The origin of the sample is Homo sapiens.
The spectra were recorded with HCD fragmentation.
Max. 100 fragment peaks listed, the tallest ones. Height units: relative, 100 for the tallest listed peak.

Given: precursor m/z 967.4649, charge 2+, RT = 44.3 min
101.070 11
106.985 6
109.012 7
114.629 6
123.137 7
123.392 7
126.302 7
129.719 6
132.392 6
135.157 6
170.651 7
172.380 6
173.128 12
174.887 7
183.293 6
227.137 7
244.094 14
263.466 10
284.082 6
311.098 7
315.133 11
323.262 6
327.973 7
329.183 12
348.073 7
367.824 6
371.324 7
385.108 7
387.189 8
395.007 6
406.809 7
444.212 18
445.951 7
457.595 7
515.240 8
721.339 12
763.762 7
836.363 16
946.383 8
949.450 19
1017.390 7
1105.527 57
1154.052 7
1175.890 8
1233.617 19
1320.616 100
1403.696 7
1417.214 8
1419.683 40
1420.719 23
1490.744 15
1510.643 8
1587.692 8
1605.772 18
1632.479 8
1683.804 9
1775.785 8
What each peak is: 101.070 immonium Q, 173.128 a2, 244.094 internal QD, 315.133 internal QDA, 329.183 b3, 444.212 b4, 515.240 b5, 721.339 y6, 836.363 y7, 949.450 y8, 1105.527 y10, 1233.617 y11, 1320.616 y12, 1419.683 y13, 1490.744 y14, 1605.772 y15
Peptide call: SLQDAVSQGVIDQDMATR (90%)
PTMs: none
Share of listed intensity explained: 56%
Taxon: Homo sapiens
Precursor neutral mass: 1932.915 Da
Order taken from the database: S1-Q3, G9-V10, Q13-R18